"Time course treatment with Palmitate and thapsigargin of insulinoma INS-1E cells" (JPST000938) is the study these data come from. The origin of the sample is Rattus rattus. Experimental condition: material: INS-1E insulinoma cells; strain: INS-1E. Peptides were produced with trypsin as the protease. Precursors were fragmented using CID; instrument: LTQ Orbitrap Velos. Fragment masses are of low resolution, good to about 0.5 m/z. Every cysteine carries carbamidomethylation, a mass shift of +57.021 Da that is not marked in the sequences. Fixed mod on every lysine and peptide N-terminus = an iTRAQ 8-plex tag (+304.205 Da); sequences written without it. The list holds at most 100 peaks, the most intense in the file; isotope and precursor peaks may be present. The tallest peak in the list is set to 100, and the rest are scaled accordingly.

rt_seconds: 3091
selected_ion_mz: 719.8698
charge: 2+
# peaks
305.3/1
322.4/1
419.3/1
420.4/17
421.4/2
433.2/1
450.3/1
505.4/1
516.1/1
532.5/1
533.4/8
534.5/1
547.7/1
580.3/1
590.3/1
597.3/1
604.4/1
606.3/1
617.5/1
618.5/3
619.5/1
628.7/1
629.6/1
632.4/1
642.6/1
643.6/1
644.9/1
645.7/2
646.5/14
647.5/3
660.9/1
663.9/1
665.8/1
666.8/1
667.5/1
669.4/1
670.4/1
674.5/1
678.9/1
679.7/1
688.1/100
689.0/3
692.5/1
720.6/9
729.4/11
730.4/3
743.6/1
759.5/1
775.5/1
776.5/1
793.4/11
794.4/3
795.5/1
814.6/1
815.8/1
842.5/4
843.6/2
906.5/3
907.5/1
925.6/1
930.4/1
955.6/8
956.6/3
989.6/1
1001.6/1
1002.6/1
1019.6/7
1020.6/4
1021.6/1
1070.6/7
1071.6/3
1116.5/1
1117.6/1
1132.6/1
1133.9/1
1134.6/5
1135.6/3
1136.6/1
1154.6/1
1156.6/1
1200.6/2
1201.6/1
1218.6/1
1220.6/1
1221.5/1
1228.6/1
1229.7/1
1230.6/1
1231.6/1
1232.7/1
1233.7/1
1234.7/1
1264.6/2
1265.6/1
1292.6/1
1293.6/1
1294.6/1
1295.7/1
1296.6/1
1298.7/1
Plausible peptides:
- DLLPVM[Oxidation]CDR (confidence 99%)
Elemental formula: C53[13C]7H103N16[15N]O19S2
Calculated mass: 1437.7263 Da
Precursor mass error: -0.9 ppm
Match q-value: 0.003
Neutral mass: 1437.725 Da
Matched peaks: 420.4 b1, 646.5 b3, 793.4 y6, 533.4 b2, 1019.6 y8, 842.5 b5, 1020.6 y8 isotope, 647.5 b3 isotope, 794.4 y6 isotope, 906.5 y7, 618.5 a3, 421.4 b1 isotope, 843.6 b5 isotope, 534.5 b2 isotope, 907.5 y7 isotope